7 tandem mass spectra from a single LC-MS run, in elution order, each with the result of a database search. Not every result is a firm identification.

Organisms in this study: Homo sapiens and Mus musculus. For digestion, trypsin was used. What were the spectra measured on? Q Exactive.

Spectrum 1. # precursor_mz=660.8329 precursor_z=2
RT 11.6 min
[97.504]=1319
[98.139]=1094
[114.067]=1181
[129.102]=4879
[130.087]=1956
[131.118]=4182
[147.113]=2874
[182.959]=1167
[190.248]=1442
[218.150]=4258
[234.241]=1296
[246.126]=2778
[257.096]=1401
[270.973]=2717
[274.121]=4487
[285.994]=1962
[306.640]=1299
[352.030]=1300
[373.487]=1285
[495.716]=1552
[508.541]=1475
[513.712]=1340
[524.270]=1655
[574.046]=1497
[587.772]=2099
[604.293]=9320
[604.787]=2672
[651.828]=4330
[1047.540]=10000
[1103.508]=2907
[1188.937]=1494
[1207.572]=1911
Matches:
- IC[+57.0215]SEEERAKAK - 0.90
Modifications: carbamidomethylation on C2
Explained intensity: 63%
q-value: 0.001
Residues the ladder does not order: S3-K9
Ions assigned: y1-18 (129.102); y1-17 (130.087); y1 (147.113); y2 (218.150); a2 (246.126); b2 (274.121); y9^2 (524.270); b10^2 (587.772); y10^2 (604.293); prec-18^2 (651.828); y9 (1047.540); b9 (1103.508); y10 (1207.572)

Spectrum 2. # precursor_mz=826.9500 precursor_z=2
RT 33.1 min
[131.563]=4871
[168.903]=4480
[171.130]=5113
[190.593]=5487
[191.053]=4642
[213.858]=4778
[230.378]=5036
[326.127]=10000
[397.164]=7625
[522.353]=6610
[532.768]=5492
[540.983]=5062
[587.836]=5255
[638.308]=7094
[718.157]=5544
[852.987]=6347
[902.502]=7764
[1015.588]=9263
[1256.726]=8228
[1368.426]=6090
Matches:
- MGHAGAIIAGGKGGAKEK - 0.60
- something else - 0.40
Ions assigned: b3 (326.127); b4 (397.164); b7 (638.308); y10 (902.502); y11 (1015.588); y14 (1256.726)

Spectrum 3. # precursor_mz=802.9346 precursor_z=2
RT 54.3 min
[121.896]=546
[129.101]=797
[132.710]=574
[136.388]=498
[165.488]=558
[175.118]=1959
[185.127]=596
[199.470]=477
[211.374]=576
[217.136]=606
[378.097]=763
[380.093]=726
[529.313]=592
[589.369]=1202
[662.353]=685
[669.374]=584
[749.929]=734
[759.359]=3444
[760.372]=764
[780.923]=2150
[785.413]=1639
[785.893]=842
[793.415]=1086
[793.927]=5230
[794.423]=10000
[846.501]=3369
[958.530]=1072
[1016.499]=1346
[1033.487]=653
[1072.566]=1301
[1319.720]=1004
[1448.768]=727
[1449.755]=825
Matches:
- REIGTSDKEILTSR - 0.90
Modifications: none
Explained intensity: 59%
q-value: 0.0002
Residues the ladder does not order: I3-D7, K8-E9, I10-S13
Ions assigned: y1 (175.118); y5 (589.369); b7 (759.359); prec-18^2 (793.927); prec-17^2 (794.423); y7 (846.501); b9 (1016.499); y12 (1319.720); y13 (1448.768)

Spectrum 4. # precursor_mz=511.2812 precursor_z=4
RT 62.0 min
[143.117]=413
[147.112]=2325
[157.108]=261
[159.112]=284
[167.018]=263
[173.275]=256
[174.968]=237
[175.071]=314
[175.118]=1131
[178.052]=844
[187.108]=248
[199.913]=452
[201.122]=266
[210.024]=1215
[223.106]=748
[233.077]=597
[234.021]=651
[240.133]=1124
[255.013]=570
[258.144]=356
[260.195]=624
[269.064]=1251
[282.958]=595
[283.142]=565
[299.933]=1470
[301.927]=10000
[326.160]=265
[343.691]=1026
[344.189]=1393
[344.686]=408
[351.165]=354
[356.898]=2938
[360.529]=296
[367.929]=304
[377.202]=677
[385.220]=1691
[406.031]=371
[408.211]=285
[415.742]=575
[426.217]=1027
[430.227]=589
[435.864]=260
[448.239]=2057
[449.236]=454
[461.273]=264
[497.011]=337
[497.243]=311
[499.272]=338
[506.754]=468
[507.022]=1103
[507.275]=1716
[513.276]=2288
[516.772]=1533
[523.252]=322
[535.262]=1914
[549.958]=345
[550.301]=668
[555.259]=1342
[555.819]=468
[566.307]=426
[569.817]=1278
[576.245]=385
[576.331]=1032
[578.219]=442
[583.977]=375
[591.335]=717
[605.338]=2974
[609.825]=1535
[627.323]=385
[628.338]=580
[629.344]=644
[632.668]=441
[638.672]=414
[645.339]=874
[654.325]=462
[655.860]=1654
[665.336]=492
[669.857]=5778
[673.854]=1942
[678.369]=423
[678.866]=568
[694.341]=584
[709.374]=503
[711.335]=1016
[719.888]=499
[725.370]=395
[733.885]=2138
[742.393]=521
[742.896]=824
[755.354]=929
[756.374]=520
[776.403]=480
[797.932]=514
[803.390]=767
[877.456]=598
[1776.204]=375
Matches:
- RIDQLNRELAEQKATEK - 0.99
Modifications: none
Explained intensity: 34%
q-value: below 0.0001
Residues the ladder does not order: I2-D3, L5-L9, T15-E16
Ions assigned: y1 (147.112); y2-18 (258.144); y6-18^2 (343.691); y6-17^2 (344.189); y3 (377.202); b3 (385.220); y7-18^2 (408.211); y4-18 (430.227); y4 (448.239); prec-17^4 (507.022); prec-17^4 M+1 (507.275); b4 (513.276); b9^2 (569.817); y5 (576.331); b10^2 (605.338); y16^3 (629.344); b16^3 (632.668); b11^2 (669.857); b12-17^2 (725.370); b12^2 (733.885); b13^2 (797.932)

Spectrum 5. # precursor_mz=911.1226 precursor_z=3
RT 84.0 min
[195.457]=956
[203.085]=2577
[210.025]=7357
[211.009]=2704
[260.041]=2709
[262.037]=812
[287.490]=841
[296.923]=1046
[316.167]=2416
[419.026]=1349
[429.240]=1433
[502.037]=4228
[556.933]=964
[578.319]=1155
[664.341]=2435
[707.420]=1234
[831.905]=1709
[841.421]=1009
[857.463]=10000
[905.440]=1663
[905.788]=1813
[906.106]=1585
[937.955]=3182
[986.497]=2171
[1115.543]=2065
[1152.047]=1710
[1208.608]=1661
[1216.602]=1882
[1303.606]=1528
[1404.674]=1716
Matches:
- AMIIAERQKNGDTSTEEPMLNVQR - 0.90
Modifications: none
Explained intensity: 55%
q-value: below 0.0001
Residues the ladder does not order: A1-M2, A5-N10, G11-D12, P18-R24
Ions assigned: b2 (203.085); b3 (316.167); y7^2 (429.240); b10^2 (578.319); b12^2 (664.341); y7 (857.463); prec-17^3 (905.440); b17^2 (937.955); y8 (986.497); y9 (1115.543); y20^2 (1152.047); y21^2 (1208.608); y10 (1216.602); y11 (1303.606); y12 (1404.674)

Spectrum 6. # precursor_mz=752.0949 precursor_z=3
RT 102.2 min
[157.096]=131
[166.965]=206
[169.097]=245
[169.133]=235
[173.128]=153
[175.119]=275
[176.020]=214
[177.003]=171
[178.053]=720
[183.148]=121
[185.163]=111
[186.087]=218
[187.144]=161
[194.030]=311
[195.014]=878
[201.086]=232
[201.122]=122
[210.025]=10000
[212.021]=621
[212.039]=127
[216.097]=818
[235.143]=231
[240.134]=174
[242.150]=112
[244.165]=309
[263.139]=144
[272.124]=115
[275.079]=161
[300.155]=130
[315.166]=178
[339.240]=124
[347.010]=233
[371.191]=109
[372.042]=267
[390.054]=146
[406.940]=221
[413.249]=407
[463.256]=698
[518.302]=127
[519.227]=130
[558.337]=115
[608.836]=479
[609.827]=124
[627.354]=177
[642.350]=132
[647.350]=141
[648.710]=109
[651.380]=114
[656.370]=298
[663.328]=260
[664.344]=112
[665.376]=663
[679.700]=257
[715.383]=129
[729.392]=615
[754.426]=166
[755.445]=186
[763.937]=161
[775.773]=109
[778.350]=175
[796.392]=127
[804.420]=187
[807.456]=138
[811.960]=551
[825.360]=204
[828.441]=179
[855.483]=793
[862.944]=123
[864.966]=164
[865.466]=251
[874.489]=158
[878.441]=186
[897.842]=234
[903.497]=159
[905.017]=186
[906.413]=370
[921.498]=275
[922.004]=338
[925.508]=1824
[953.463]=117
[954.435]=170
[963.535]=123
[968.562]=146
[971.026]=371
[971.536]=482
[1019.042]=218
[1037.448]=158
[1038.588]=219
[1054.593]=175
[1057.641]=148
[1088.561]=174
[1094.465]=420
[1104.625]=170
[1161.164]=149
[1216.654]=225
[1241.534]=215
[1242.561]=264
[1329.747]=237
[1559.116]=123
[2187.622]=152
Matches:
- TFYLTLVSKYIKEHKLDR - 0.60
- something else - 0.40
Ions assigned: y1 (175.119); y7^2 (463.256); b9-18^2 (518.302); b10^2 (608.836); b11-18^2 (656.370); b11^2 (665.376); b8 (925.508); y8 (1038.588); b10 (1216.654); b11 (1329.747)

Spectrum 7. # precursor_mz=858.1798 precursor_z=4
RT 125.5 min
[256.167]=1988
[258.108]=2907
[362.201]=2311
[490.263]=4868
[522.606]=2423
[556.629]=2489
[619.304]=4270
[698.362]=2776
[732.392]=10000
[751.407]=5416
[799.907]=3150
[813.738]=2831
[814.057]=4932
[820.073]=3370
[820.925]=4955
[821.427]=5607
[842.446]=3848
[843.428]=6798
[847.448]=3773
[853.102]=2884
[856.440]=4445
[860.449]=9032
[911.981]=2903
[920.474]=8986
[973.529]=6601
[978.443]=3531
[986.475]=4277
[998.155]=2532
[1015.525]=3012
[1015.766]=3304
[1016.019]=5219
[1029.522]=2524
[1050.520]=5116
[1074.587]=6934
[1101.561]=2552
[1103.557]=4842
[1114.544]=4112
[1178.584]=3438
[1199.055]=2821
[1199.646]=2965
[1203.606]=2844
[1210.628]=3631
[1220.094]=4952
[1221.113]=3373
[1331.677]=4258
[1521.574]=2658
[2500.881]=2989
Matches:
- ELEHSRYAKDALNLAQMQEQTLQLEQQSK - 0.90
Modifications: none
Explained intensity: 56%
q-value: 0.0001
Residues the ladder does not order: E1-A8, D10-L14, M17-Q18, E19-Q20, Q27-K29
Ions assigned: int QE (258.108); y3 (362.201); y4 (490.263); y5 (619.304); b12-18^2 (698.362); y6 (732.392); b14^2 (820.925); b14^2 M+1 (821.427); y7-18 (842.446); y7-17 (843.428); b15-18^2 (847.448); b15^2 (856.440); y7 (860.449); b16^2 (920.474); y8 (973.529); b8 (986.475); y9 (1074.587); b9 (1114.544); b20^2 (1178.584); b21-18^2 (1220.094); y11 (1331.677)